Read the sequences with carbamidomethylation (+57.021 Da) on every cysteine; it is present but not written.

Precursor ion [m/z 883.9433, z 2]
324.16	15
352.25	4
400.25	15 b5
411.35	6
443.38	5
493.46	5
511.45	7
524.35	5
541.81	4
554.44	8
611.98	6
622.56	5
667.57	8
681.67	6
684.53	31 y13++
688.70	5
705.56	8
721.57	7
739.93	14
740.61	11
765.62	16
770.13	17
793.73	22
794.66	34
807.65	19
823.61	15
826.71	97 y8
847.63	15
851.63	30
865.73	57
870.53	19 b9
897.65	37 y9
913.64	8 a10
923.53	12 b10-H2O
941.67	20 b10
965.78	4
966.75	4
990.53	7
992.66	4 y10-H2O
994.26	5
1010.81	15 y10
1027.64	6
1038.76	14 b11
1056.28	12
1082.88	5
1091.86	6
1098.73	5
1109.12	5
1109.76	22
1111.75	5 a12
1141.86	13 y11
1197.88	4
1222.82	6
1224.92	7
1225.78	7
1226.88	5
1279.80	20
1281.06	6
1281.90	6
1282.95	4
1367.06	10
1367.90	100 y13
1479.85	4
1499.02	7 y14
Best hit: GGPGMPEMLAPTSSIVGR(+10) [strong]
Elemental formula: C68[13C]6H125N17[15N]4O24S2; Explained intensity: 44%; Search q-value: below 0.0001; Protein match: Dihydroxy-acid dehydratase (ilvD, A6QIQ0); Taxon: Staphylococcus aureus; Order taken from the database: G1-G4, P6-E7, T12-R18

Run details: The sample comes from Staphylococcus aureus subsp. aureus str. Newman. Recorded for this sample: strain: Newman; material: cells; medium: chemically defined medium without methionine; treatment: methionine addition after methionine deprivation; dose: 10 mM methionine. Protease used: trypsin. The fragment scans are low resolution (about ±0.5 m/z).